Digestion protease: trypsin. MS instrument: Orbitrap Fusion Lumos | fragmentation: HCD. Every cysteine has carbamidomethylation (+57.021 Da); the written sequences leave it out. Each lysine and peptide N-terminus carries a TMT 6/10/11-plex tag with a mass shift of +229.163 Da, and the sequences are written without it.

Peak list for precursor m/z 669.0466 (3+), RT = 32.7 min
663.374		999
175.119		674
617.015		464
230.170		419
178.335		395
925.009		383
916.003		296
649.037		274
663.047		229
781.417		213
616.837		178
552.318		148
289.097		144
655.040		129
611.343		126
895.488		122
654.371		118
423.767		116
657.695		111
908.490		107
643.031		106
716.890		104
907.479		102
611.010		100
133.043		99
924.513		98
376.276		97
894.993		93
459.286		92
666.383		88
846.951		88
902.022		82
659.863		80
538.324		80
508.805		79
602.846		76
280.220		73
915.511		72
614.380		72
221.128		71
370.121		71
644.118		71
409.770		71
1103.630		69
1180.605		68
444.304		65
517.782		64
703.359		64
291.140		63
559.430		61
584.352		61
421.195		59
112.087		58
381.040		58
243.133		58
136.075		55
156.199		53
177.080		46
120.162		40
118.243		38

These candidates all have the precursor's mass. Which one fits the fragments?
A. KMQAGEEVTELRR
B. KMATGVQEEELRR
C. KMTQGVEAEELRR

A, that is, KMQAGEEVTELRR. How many b and y ions does each candidate match? 10 for A, 5 for B and 5 for C.

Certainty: 99%
Fragment assignments: 175.119 y1 +R | 444.304 y3 +LR | 423.767 b3 2+ +KMQ | 459.286 b4 2+ +A | 1103.630 b6 +GE | 552.318 b6 2+ | 616.837 b7 2+ +E | 716.890 b9 2+ +VT | 781.417 b10 2+ +E | 916.003 b12 2+ +LR | 559.430 a1 | 663.047 parent-H2O 3+ | 663.374 parent-NH3 3+ | 112.087 imm(R-NH3) | 230.170 intact tag